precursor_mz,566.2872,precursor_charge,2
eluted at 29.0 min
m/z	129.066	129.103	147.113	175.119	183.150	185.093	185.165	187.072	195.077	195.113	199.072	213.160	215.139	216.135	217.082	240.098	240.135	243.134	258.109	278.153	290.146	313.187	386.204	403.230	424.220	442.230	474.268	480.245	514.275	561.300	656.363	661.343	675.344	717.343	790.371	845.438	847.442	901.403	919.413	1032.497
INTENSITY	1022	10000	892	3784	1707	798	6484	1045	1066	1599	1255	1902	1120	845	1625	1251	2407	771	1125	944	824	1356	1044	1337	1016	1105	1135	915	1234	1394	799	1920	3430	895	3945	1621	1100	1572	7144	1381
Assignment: VLEDNSALDR
Assignment confidence: near certain
Molecular formula: C46H78N14O19 | Calculated monoisotopic mass: 1130.5568 Da | Precursor error: +2.7 ppm | Matched intensity: 49% | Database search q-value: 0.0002
Marked peaks:
175.119: y1+
290.146: y2+
403.230: y3+
474.268: y4+
561.300: y5+
675.344: y6+
790.371: y7+
919.413: y8+
1032.497: y9+
213.160: b2+
386.204: y3-NH3+
901.403: y8-H2O+
185.165: a2+
215.139: internal-LE-CO
243.134: internal-LE

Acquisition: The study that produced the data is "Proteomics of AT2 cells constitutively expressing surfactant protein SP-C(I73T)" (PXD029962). This sample is of Mus musculus origin. The sample: strain: C57BL/6J; material: isolated lung alveolar type 2 cells; genotype: Sftpc I73T knock-in with Emc3 deletion in AT2 cells (I73T/CreERT;Emc3 flox/flox). Digested with trypsin. Fragmentation: HCD; instrument: Q Exactive HF.